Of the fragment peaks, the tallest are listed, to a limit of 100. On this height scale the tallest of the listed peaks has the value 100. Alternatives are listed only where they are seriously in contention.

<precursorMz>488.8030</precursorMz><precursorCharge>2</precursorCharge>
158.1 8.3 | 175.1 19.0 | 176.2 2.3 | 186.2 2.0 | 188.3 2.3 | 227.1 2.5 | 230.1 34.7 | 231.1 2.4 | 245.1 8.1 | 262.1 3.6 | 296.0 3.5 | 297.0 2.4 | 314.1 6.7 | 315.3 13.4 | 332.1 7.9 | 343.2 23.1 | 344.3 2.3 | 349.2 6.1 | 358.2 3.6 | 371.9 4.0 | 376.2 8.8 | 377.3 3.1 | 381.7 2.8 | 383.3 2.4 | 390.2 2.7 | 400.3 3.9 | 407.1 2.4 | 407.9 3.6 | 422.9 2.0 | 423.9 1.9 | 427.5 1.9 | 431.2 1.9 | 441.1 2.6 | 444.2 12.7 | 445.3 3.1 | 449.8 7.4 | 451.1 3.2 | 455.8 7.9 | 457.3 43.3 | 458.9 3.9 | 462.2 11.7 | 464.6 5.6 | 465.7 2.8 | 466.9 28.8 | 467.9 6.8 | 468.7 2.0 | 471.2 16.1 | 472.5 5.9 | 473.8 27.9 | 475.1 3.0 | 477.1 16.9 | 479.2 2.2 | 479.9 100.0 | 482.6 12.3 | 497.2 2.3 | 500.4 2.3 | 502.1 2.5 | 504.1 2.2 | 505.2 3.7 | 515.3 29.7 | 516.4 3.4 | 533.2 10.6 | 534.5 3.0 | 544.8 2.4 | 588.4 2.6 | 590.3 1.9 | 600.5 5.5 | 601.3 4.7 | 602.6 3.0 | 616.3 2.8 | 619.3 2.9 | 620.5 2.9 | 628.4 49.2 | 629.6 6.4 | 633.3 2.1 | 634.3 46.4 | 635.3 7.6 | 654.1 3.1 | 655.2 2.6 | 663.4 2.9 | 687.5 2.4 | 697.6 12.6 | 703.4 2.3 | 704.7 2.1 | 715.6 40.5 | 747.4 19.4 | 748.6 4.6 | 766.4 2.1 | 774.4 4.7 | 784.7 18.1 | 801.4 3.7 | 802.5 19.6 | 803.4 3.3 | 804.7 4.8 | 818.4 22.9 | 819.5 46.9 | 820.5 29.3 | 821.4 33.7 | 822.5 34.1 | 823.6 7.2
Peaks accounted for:
158.1 y1-17
175.1 y1
245.1 y2-17
262.1 y2
315.3 a1
332.1 y3-17
343.2 b1
349.2 y3
444.2 b2
462.2 y4
479.9 precursor-18(2+)
497.2 b3-18
515.3 b3
516.4 b3 iso1
533.2 y5
616.3 y6-18
628.4 b4
634.3 y6
635.3 y6 iso1
802.5 b6
803.4 b6 iso1
Ranked matches:
1) (tmt)-LTALSSR (99%)
PTMs: a TMT 6/10/11-plex tag on the N-terminus
Molecular formula: C39[13C]4H78N11[15N]O13
Monoisotopic mass: 975.5916 Da
Mass error: -0.1 ppm
Backbone bonds with an ion: 6 of 6
From protein: Liprin-alpha-2 (Ppfia2, Q8BSS9)
Position in protein: 291-297
Organism: Mus musculus
Observed mass: 975.591 Da
Residues the ladder does not order: none

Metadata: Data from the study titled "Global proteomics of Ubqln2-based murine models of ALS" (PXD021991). Species listed for the study: Homo sapiens and Mus musculus. Experimental condition: material: hippocampus; tmt channels: Ubqln2 knockout and wild type littermates mixed; method: TMT10-plex SPS-MS3, Orbitrap Fusion; fraction: 2. Proteins were digested with trypsin. The technique used to fragment the peptides was CID. Fragments were measured at unit resolution, so match them within 0.5 m/z.